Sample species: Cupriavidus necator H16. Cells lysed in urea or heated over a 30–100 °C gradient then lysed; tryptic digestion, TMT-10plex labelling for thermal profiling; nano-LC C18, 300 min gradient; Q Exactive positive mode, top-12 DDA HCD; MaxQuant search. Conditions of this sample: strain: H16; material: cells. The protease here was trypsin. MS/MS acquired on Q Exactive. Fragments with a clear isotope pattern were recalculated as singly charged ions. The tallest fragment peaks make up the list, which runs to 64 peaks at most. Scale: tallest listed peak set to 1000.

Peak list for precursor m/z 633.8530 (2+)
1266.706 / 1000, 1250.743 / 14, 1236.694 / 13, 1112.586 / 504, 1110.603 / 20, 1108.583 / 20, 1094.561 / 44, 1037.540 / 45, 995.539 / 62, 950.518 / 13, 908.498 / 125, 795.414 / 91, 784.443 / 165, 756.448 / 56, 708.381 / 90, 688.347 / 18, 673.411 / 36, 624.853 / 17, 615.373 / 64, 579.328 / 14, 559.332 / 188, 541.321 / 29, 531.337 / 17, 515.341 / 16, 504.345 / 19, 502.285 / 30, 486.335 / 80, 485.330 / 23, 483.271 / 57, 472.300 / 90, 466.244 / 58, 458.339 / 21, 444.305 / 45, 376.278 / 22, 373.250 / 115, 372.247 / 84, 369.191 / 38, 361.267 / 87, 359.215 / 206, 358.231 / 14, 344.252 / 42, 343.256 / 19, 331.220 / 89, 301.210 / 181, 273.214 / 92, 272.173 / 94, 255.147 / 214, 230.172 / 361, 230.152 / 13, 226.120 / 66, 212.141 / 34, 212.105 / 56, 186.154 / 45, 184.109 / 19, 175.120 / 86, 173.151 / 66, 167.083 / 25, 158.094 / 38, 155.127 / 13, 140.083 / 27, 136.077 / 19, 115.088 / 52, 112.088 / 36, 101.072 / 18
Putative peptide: (+229.16)-EISPQPNPR (almost certain, 99%)
PTMs: a TMT 6/10/11-plex tag on the N-terminus
Elemental formula: C52[13C]4H92N15[15N]O17
Monoisotopic mass: 1265.6931 Da
Intensity explained: 61%
Cleavages seen: 6 of 8
Species: Cupriavidus necator
Neutral mass: 1265.691 Da
Peak assignments:
* 101.07 = imm. Q
* 112.09 = imm. R-NH3
* 158.09 = y1-NH3
* 175.12 = y1
* 230.17 = cleaved tag
* 255.15 = y2-NH3
* 272.17 = y2
* 331.22 = a1
* 359.22 = b1
* 369.19 = y3-NH3
* 444.31 = a2
* 466.24 = y4-NH3
* 472.30 = b2
* 483.27 = y4
* 531.34 = a3
* 541.32 = b3-H2O
* 559.33 = b3
* 624.85 = prec-H2O++
* 708.38 = y6
* 756.45 = a5
* 784.44 = b5
* 795.41 = y7
* 908.50 = y8
* 995.54 = b7
* 1266.71 = prec